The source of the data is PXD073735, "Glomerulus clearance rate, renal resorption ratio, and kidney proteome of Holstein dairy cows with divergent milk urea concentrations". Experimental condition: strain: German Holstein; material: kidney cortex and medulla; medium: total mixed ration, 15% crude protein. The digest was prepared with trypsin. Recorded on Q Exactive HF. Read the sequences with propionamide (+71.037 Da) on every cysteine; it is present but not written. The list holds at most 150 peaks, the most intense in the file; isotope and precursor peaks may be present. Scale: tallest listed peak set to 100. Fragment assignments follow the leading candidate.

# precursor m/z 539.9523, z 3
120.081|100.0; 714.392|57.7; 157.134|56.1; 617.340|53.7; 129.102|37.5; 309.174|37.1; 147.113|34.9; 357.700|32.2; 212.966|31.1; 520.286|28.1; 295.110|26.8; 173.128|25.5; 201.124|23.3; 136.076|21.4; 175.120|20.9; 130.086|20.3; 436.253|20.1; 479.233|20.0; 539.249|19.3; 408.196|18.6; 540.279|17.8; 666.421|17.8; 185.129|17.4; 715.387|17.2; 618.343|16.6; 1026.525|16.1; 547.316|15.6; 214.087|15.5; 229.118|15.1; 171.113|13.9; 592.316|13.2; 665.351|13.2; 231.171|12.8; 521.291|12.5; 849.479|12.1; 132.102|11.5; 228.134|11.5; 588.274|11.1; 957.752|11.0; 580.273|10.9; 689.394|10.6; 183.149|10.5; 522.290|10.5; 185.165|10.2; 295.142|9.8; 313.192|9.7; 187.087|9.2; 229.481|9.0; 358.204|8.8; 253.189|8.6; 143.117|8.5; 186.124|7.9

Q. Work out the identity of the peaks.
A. 175.120 y1 +R, 520.286 y4 +PTF, 617.340 y5 +P, 309.174 y5²⁺, 714.392 y6 +P, 357.700 y6²⁺, 1026.525 y9 +PTN, 185.129 b2 +AI, 479.233 b4 +FM[+15.9949], 592.316 b5 +I, 157.134 a2, 295.110 int FM[+15.9949], 408.196 int IFM[+15.9949], 540.279 int PPPTF, 120.081 imm(F), 358.204 y6²⁺ iso1, 521.291 y4 iso1, 618.343 y5 iso1

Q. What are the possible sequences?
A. AIFM[+15.9949]IPTNPPPTFR (99%)

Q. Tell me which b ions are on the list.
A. b2, b4 and b5.

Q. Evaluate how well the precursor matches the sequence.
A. Using the theoretical m/z of 539.9534, one obtains an error of -2.1 ppm.

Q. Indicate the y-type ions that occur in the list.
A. y1, y4, y5, y6 and y9.

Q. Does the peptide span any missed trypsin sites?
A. No missed sites.